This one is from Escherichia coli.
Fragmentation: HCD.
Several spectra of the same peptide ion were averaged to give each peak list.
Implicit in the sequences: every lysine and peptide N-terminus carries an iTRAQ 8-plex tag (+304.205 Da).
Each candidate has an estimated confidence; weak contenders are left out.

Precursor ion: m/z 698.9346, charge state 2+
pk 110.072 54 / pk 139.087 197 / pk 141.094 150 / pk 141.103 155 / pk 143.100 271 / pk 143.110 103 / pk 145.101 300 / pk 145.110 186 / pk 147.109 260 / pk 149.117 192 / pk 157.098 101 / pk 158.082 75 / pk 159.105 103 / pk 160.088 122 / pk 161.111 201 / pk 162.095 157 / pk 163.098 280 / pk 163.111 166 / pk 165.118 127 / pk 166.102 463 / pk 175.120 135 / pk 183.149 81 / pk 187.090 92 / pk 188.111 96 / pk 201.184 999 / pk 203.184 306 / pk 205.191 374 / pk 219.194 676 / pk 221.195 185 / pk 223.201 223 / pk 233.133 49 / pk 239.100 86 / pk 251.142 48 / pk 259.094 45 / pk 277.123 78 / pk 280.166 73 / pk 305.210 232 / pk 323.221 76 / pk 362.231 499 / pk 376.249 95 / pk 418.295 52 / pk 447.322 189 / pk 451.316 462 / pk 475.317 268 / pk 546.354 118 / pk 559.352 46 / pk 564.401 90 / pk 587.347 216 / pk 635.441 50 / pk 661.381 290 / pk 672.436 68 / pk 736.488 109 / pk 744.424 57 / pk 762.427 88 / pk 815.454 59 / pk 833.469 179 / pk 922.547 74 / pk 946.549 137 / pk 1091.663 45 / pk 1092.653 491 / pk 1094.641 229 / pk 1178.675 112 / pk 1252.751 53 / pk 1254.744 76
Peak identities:
451.316: y(1)
564.401: y(2)
635.441: y(3)
736.488: y(4)
922.547: y(6)
362.231: b(1)
475.317: b(2)
546.354: b(3)
661.381: b(4)
762.427: b(5)
833.469: b(6)
946.549: b(7)
744.424: b(5)-18
815.454: b(6)-18
447.322: a(2)
305.210: cleaved tag
Match: GLADTALK, very high
Modified residues: only the fixed ones | Molecular formula: C48[13C]14H109N15[15N]2O18 | Protein: DNA-directed RNA polymerase subunit beta' (rpoC, P0A8T7) | Location: 782-789